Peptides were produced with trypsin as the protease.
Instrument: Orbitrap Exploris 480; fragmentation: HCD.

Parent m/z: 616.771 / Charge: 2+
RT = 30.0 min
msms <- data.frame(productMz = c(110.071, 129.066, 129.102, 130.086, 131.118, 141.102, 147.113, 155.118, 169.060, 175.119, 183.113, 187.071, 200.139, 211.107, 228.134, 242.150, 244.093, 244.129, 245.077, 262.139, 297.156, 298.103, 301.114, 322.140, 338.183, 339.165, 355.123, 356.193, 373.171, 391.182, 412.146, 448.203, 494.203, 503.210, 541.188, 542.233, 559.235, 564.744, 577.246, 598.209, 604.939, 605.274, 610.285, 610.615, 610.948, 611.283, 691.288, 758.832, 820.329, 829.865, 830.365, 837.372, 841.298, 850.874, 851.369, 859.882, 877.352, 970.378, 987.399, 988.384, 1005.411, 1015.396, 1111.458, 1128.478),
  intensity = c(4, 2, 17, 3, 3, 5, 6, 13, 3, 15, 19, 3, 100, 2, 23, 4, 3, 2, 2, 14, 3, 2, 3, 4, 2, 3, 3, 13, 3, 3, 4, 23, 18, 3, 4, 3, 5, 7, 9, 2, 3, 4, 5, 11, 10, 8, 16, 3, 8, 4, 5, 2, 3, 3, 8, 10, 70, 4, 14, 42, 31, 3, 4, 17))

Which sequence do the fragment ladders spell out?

The uncharged mass of the precursor at m/z 616.771 (2+) is 1231.527 Da.

We read the y series from the C-terminus, starting from water plus a proton (19.018):
y1 147.113: +128.095 = K
y2 262.139: +115.026 = D
y3 391.182: +129.043 = E
y4 448.203: +57.021 = G
y5 577.246: +129.043 = E
y6 691.288: +114.042 = N
y7 820.329: +129.041 = E
y8 877.352: +57.023 = G
y9 1005.411: +128.059 = Q
Difference between MH+ and the last y ion: 227.12 = a gap that may be A + R, or L/I + N, or Q + V (this step gives no order)

The b series is read from the N-terminus and starts from a proton (1.007):
b2 228.134: +227.127 = a gap that may be A + R, or L/I + N, or Q + V (this step gives no order)
b3 356.193: +128.059 = Q

These steps get as far as <gap 227.127>QGENEGEDK, leaving the gaps open.

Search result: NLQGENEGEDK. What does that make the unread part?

The gap of 227.127 is NL, calculated 227.127.
Total: 1231.532 Da calculated, 1231.527 Da from the precursor.

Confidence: almost certain
Assigned peaks:
mz,ion
147.113,y1 +K
262.139,y2 +D
391.182,y3 +E
448.203,y4 +G
577.246,y5 +E
691.288,y6 +N
820.329,y7 +E
877.352,y8 +G
1005.411,y9 +Q
503.210,y9^2
228.134,b2 +NL
356.193,b3 +Q
129.102,y1-H2O
130.086,y1-NH3
244.129,y2-H2O
373.171,y3-H2O
559.235,y5-H2O
987.399,y9-H2O
988.384,y9-NH3
494.203,y9-H2O^2
211.107,b2-NH3
338.183,b3-H2O
339.165,b3-NH3
200.139,a2
169.060,internal-GE-H2O
187.071,internal-GE
242.150,internal-LQ
244.093,internal-EN
245.077,internal-ED
301.114,internal-GEN